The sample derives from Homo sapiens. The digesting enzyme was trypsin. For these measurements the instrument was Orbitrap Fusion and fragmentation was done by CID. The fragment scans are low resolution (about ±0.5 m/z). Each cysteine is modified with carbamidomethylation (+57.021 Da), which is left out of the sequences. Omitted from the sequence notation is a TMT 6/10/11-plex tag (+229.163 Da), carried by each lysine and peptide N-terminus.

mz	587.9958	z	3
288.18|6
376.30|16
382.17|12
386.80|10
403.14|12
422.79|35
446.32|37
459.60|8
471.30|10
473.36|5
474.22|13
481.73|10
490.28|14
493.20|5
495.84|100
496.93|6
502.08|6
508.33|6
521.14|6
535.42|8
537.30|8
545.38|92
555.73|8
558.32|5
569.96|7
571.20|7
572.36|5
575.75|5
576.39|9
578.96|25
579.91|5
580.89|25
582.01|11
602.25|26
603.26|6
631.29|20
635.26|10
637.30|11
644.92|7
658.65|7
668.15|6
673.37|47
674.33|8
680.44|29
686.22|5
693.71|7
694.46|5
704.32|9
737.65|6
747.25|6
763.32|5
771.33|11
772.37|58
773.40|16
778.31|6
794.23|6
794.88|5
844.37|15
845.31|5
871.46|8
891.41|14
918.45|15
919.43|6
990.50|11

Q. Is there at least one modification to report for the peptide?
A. No modification to report.

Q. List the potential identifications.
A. ELYQQVVAQADLR
How sure: high

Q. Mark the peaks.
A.
288.18	y2
386.80	y7²⁺
403.14	y3
446.32	b5²⁺
474.22	y4
495.84	b6²⁺
545.38	b7²⁺
580.89	b8²⁺
602.25	y5
603.26	y5 iso1
635.26	b3
644.92	b9²⁺
673.37	y6
674.33	y6 iso1
680.44	b10²⁺
763.32	b4
772.37	y7
773.40	y7 iso1
871.46	y8
891.41	b5
990.50	b6

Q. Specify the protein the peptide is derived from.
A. Spectrin beta chain, erythrocytic (SPTB, P11277), residues 828 to 840.